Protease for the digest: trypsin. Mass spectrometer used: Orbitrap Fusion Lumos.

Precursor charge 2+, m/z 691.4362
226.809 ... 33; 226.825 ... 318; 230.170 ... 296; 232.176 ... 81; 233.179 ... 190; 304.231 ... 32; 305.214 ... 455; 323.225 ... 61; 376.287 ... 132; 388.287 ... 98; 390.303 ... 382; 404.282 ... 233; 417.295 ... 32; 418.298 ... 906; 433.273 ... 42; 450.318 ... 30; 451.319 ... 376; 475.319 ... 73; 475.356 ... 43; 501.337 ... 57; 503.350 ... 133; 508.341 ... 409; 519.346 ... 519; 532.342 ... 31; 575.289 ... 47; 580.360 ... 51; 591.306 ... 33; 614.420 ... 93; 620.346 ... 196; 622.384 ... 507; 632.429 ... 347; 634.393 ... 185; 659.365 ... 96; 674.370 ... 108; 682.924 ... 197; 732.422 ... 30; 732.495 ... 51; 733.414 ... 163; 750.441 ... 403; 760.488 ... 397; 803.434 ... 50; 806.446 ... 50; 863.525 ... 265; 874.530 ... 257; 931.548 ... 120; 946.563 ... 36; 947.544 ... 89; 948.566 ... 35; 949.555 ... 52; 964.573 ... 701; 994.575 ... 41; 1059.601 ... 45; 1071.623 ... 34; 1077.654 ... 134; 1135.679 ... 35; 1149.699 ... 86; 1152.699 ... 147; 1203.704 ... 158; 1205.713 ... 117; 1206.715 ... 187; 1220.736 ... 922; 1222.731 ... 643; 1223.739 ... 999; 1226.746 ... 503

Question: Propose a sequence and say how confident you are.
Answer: (tmtpro)-ITLQNGK(tmtpro) - confident

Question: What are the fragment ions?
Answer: tag ion = 305.214, a1 = 390.303, b1 = 418.298, y1 = 451.319, b2-H2O = 501.337, y2 = 508.341, b2 = 519.346, b3-H2O = 614.420, y3 = 622.384, b3 = 632.429, parent-NH3++ = 682.924, a4 = 732.495, y4-NH3 = 733.414, y4 = 750.441, b4 = 760.488, y5 = 863.525, b5 = 874.530, b6 = 931.548, y6-H2O = 946.563, y6-NH3 = 947.544, y6 = 964.573

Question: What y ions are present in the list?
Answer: y1, y2, y3, y4, y5 and y6.